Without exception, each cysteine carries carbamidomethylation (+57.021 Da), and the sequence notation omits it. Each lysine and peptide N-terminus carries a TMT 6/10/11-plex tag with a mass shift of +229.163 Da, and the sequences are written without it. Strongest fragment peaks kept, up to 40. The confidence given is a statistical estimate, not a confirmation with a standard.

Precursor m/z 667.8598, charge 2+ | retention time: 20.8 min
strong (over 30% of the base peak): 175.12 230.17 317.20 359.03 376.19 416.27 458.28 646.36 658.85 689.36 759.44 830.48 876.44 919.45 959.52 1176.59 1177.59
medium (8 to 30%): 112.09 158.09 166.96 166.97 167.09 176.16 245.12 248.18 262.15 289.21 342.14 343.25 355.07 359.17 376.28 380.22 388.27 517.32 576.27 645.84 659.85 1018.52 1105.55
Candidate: SVTELAENSR [99%]
PTMs: only the fixed ones; Formula: C52[13C]4H96N15[15N]O21; Theoretical neutral mass: 1333.7040 Da; Matched intensity: 62%; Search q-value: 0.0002; Source protein: Chemotaxis protein (DQK91_12130, A0A6P1ZGZ8); Location: 241-250; Protein's organism: Oceanidesulfovibrio marinus; Measured neutral mass: 1333.705 Da; Order not fixed by the main ion series: none
Peak labels: {"imm R-NH3": 112.09, "y1-NH3": 158.09, "y1": 175.12, "tag ion": 230.17, "y2-NH3": 245.12, "y2": 262.15, "a1": 289.21, "b1": 317.20, "y3-NH3": 359.17, "y3": 376.19, "a2": 388.27, "b2": 416.27, "b3": 517.32, "y5": 576.27, "b4": 646.36, "parent-H2O(2+)": 658.85, "y6": 689.36, "b5": 759.44, "b6": 830.48, "y8": 919.45, "b7": 959.52, "y9": 1018.52}

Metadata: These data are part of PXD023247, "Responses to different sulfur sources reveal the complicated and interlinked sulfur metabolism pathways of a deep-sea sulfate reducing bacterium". Sample source (organism): Oceanidesulfovibrio marinus. The sample: run type: fraction series; strain: CS1; material: cells. Digestion was done with trypsin. Note that the data were acquired on Q Exactive Plus with HCD fragmentation.